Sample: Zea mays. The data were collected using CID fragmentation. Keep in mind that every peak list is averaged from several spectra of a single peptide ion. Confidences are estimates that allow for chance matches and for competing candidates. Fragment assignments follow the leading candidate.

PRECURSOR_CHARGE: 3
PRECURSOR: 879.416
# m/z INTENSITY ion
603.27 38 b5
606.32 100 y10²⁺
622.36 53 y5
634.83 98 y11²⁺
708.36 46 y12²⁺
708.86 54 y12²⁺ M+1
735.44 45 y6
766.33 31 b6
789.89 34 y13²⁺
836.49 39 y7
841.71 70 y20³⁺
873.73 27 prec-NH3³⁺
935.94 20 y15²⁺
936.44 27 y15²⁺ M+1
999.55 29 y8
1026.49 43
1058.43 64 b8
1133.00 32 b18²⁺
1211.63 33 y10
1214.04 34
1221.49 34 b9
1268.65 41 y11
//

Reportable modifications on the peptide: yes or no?
None to report.

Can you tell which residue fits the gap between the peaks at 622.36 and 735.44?
The separation is 113.08, consistent with leucine or isoleucine (L/I) at residue mass 113.08.

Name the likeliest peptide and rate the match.
LPYNDYYEYFGPDYTLHIQPK
Probability: 0.99
Other candidates: none found